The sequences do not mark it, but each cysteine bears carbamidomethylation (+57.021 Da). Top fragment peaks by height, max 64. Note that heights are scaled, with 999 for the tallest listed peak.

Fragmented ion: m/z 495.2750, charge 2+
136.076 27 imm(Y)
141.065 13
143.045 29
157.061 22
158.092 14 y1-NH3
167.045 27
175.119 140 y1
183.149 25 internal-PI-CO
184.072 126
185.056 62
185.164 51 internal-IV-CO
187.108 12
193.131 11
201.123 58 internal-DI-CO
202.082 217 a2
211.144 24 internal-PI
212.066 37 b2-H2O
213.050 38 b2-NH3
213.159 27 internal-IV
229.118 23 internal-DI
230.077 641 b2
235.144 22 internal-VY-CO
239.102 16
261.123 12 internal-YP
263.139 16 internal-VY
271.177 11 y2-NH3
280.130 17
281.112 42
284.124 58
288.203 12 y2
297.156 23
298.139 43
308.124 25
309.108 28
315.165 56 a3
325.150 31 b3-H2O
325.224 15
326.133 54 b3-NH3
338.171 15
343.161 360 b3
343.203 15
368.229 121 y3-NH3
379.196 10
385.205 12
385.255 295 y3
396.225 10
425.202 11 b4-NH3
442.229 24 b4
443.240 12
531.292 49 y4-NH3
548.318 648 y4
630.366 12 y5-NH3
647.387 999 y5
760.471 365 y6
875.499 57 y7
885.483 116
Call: NDIVYPIR, 99%
PTMs: none
Calculated monoisotopic mass: 988.5342 Da
Mass error: +1.3 ppm
Share of listed intensity explained: 85%
Bonds covered: 7 of 7
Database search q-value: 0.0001
Source protein: Alpha-1,4 glucan phosphorylase (AXG93_4145s1050, A0A176WM91)
Position in protein: 258-265
Taxon: Marchantia polymorpha
Neutral mass: 988.535 Da
Order not shown by the fragments: none

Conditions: The sample originates from Marchantia polymorpha. Conditions of this sample: run type: fraction series; material: thallus with rhizoids; pooled conditions: Tak-1, Tak-2, Mpfer-1, Mpmri-1; extract: strong cation exchange fractionation; fraction: SCX fraction 5. Proteolytic enzyme: trypsin. Spectra were acquired by HCD fragmentation; the instrument was Q Exactive Plus.